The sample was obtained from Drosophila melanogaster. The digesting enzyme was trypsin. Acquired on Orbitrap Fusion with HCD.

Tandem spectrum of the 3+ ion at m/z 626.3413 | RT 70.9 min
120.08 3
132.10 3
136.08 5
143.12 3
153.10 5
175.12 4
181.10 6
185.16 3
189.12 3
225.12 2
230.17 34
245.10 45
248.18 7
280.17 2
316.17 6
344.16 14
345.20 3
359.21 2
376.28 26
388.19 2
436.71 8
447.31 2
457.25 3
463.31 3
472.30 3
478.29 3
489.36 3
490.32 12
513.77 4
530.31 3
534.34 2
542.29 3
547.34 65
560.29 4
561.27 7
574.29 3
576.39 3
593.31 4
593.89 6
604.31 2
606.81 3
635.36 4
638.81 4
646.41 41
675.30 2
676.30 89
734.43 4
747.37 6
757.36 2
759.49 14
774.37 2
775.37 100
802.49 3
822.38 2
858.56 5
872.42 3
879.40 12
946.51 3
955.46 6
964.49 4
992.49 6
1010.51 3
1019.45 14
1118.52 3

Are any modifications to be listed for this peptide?
Affirmative: a TMT 6/10/11-plex tag on the N-terminus, oxidation on M7 and a TMT 6/10/11-plex tag on K13.

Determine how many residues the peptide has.
A total of 13 residues.

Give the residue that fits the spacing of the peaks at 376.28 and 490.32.
The residue mass of asparagine (N) is 114.04, which matches the gap of 114.04.

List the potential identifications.
(tmt)-DTDDVPM(ox)VLVGNK(tmt), confident, 99%

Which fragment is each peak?
b(5)	775.37
b(4)	676.30
y(3)	547.34
internal PM(ox)	245.10
y(4)	646.41
intact tag	230.17
y(1)	376.28
b(7)	1019.45
y(5)	759.49
internal VPM(ox)	344.16
y(2)	490.32
b(3)	561.27
b(7)-CH4SO	955.46
a(5)	747.37
y(6)	858.56
b(8)	1118.52
internal PM(ox)VL	457.25
y(3)-NH3	530.31
b(6)	872.42
b(1)	345.20
b(5)-H2O	757.36

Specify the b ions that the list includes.
b1, b3, b4, b5, b6, b7 and b8.

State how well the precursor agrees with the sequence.
By calculation the m/z is 626.3412, which means an error of +0.2 ppm.